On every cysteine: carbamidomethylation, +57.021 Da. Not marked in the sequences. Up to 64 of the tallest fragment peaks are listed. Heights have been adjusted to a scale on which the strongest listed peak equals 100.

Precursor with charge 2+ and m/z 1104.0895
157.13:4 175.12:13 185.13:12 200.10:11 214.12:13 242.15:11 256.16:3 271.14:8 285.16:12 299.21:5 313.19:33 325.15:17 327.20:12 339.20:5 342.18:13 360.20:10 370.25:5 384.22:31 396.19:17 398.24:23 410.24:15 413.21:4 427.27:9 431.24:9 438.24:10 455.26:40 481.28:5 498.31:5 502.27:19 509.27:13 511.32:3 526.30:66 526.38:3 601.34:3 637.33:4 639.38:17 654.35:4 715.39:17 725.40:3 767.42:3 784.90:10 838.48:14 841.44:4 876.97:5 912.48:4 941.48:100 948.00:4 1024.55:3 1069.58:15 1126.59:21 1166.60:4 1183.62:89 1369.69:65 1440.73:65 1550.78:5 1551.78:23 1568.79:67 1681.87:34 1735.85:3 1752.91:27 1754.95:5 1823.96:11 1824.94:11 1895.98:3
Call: ALQAAAIQAWGGKPENVAAGQR [0.99]
Modified residues: none | Elemental formula: C96H155N31O29 | Precursor error: +1.7 ppm | From protein: Probable fructose-bisphosphate aldolase class 1 (SAMN04488557_0846, A0A1I7MZJ4) | Neutral mass: 2206.164 Da | Order not fixed by the main ion series: A1-L2, P14-E15, G20-Q21
What each peak is: 175.12 y1; 360.20 y3; 431.24 y4; 502.27 y5; 601.34 y6; 715.39 y7; 941.48 y9; 1069.58 y10; 1126.59 y11; 1183.62 y12; 1369.69 y13; 1440.73 y14; 1568.79 y15; 784.90 y15^2+; 1681.87 y16; 841.44 y16^2+; 1752.91 y17; 876.97 y17^2+; 1823.96 y18; 912.48 y18^2+; 948.00 y19^2+; 185.13 b2; 313.19 b3; 384.22 b4; 455.26 b5; 526.30 b6; 639.38 b7; 838.48 b9; 1024.55 b10; 1166.60 y12-NH3; 1550.78 y15-H2O; 1551.78 y15-NH3; 438.24 b5-NH3; 509.27 b6-NH3; 157.13 a2; 427.27 a5; 498.31 a6; 200.10 int QA; 214.12 int NV; 242.15 int LQ; 256.16 int AAI; 271.14 int QAA; 285.16 int NVA; 327.20 int AAAI; 342.18 int QAAA

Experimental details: The sample was sourced from Hyphomicrobium sp. MC8b. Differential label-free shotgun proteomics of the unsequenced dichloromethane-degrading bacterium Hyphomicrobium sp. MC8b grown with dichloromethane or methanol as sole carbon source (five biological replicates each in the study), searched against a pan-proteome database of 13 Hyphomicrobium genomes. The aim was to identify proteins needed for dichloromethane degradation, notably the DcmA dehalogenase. Sample conditions: strain: MC8b; material: cells; medium: mineral minimal medium; time: exponential phase; genome: PRJEB40967. Proteins were cut into peptides with trypsin. The instrument in this experiment was Q Exactive HF.